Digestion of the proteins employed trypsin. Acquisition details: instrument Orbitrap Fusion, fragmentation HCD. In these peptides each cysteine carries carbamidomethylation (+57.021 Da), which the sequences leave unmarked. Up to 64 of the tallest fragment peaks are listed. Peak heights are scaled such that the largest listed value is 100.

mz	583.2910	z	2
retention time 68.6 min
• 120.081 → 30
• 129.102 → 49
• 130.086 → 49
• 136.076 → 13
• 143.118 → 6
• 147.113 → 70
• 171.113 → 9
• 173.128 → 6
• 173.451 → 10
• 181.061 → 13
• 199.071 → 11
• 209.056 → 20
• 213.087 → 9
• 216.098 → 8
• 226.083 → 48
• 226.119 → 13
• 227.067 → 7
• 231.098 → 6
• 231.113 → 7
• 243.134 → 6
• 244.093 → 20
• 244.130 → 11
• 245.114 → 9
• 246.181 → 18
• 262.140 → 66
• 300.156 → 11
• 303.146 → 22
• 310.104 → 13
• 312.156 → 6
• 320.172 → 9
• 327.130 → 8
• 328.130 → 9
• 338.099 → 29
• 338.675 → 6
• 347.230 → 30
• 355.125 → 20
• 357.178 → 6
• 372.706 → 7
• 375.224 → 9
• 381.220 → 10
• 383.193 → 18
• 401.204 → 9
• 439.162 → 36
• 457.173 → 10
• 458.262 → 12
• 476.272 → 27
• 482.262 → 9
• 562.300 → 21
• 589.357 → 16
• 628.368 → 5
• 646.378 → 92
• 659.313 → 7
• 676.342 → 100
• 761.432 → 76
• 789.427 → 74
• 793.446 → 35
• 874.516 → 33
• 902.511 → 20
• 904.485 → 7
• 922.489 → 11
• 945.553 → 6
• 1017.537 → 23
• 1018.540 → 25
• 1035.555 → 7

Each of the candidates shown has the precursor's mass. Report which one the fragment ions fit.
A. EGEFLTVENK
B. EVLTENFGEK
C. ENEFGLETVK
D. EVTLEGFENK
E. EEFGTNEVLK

C, namely ENEFGLETVK.

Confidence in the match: very strong
Annotation:
y6	646.378
y1	147.113
y1-NH3	130.086
y1-H2O	129.102
b2-H2O	226.083
y7	793.446
immonium F	120.081
y3	347.230
y4	476.272
b2	244.093
b3-H2O	355.125
y2	246.181
y5	589.357
y4-H2O	458.262
y8	922.489
GLE internal	300.156
GLET internal	401.204
a2	216.098
b2-NH3	227.067
y8-H2O	904.485
y6-H2O	628.368
Likely interfering peptide: YRIENLIDK, charge 2, m/z 582.33; its peaks: y2 262.140, b2 320.172, y3 375.224, b4 562.300, b5 676.342, b6 789.427, b7 902.511, b8 1017.537